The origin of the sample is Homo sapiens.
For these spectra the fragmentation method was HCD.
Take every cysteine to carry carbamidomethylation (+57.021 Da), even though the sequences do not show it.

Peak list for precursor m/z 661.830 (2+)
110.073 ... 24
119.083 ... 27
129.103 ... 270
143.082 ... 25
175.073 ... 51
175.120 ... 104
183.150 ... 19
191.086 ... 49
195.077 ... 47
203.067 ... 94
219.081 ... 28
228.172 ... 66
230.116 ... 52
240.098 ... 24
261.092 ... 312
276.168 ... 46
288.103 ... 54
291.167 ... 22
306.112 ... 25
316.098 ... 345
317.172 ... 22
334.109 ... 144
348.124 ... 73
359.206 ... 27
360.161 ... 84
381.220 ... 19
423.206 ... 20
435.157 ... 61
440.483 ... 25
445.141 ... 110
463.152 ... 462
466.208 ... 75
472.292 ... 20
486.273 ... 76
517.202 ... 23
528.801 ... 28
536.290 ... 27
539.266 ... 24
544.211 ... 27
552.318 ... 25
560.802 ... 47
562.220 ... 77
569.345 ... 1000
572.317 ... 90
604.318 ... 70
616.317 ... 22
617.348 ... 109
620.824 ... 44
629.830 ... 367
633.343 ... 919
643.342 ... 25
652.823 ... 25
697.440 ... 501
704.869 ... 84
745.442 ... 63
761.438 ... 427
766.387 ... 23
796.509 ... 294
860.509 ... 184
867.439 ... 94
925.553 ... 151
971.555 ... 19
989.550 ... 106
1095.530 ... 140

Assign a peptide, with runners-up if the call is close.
{"DSMEVKPIM[Oxidation]TR": "high, 99%"}

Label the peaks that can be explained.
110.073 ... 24 [?]
119.083 ... 27 [?]
129.103 ... 270 [?]
143.082 ... 25 [?]
175.073 ... 51 [a2]
175.120 ... 104 [y1]
183.150 ... 19 [?]
191.086 ... 49 [int SM-CO]
195.077 ... 47 [?]
203.067 ... 94 [b2]
219.081 ... 28 [int SM]
228.172 ... 66 [int VK]
230.116 ... 52 [?]
240.098 ... 24 [?]
261.092 ... 312 [int ME]
276.168 ... 46 [y2]
288.103 ... 54 [?]
291.167 ... 22 [?]
306.112 ... 25 [a3]
316.098 ... 345 [b3-H2O]
317.172 ... 22 [y5^2]
334.109 ... 144 [b3]
348.124 ... 73 [int SME]
359.206 ... 27 [y3-CH4SO]
360.161 ... 84 [int MEV]
381.220 ... 19 [y6^2]
423.206 ... 20 [y3]
435.157 ... 61 [a4]
440.483 ... 25 [?]
445.141 ... 110 [b4-H2O]
463.152 ... 462 [b4]
466.208 ... 75 [?]
472.292 ... 20 [y4-CH4SO]
486.273 ... 76 [y8-H2O^2]
517.202 ... 23 [?]
528.801 ... 28 [y9-CH4SO^2]
536.290 ... 27 [y4]
539.266 ... 24 [?]
544.211 ... 27 [b5-H2O]
552.318 ... 25 [?]
560.802 ... 47 [y9^2]
562.220 ... 77 [b5]
569.345 ... 1000 [y5-CH4SO]
572.317 ... 90 [y10-CH4SO^2]
604.318 ... 70 [y10^2]
616.317 ... 22 [y5-NH3]
617.348 ... 109 [?]
620.824 ... 44 [?]
629.830 ... 367 [precursor-CH4SO^2]
633.343 ... 919 [y5]
643.342 ... 25 [?]
652.823 ... 25 [precursor-H2O^2]
697.440 ... 501 [y6-CH4SO]
704.869 ... 84 [?]
745.442 ... 63 [?]
761.438 ... 427 [y6]
766.387 ... 23 [?]
796.509 ... 294 [y7-CH4SO]
860.509 ... 184 [y7]
867.439 ... 94 [?]
925.553 ... 151 [y8-CH4SO]
971.555 ... 19 [?]
989.550 ... 106 [y8]
1095.530 ... 140 [?]

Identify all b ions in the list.
b2, b3, b4 and b5.

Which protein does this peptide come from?
Sin3 histone deacetylase corepressor complex component SDS3 (SUDS3, Q9H7L9), residues 173 to 183.

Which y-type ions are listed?
y1, y2, y3, y4, y5, y6, y7, y8, y9 and y10.

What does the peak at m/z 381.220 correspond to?
The ion at m/z 381.220 is y6^2, corresponding to the last 6 residues (KPIMTR), charge 2+.